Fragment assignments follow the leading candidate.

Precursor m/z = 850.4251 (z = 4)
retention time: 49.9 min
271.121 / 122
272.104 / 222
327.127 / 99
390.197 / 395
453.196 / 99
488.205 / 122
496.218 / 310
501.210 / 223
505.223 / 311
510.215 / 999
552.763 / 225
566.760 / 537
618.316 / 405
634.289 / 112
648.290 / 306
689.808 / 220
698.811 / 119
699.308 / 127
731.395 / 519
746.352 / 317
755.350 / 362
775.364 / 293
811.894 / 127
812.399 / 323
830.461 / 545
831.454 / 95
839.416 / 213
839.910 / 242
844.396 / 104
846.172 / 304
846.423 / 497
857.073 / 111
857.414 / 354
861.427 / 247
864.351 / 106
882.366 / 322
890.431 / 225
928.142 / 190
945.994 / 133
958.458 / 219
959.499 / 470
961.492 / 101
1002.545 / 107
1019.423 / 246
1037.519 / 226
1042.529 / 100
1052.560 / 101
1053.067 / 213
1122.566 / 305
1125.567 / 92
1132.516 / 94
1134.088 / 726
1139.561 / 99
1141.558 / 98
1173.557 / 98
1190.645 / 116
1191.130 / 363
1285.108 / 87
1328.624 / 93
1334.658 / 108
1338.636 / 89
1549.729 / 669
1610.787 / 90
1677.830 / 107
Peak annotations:
271.121  b2-H2O
272.104  b2-NH3
327.127  PDN internal
390.197  y3
488.205  y4-NH3
501.210  b8-H2O^2+
505.223  y4
510.215  b8^2+
566.760  b9^2+
618.316  y5
648.290  b10^2+
689.808  b11-H2O^2+
698.811  b11^2+
699.308  b11^2+ 13C
731.395  y6
746.352  b12-H2O^2+
755.350  b12^2+
775.364  y13^2+
811.894  b13^2+
830.461  y7
839.416  y14^2+
846.172  p-NH3^4+
846.423  p-NH3^4+ 13C
857.073  b21^3+
861.427  b14^2+
864.351  b7-H2O
882.366  b7
959.499  y8
1019.423  b8
1037.519  y26^3+
1052.560  y18^2+
1053.067  y18^2+ 13C
1122.566  y9
1125.567  y19-NH3^2+
1132.516  b9
1134.088  y19^2+
1190.645  y20^2+
1285.108  b21^2+
1334.658  b22^2+
1549.729  y13
1677.830  y14
Candidate: C[Carbamidomethyl]KDDVYTHLYTLIVKPDNTYEVLIDNEK
Posterior probability: 99%
Mods: carbamidomethylation on C1
Elemental formula: C152H236N36O50S
Calculated monoisotopic mass: 3397.6752 Da
Share of listed intensity explained: 75%
Backbone bonds with an ion: 17 of 27
Measured neutral mass: 3397.671 Da

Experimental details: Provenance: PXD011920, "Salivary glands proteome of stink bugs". Recorded for this sample: material: salivary glands (mature females); extract: soluble protein, trypsin digest. enzyme=trypsin. Recorded on Q Exactive Plus.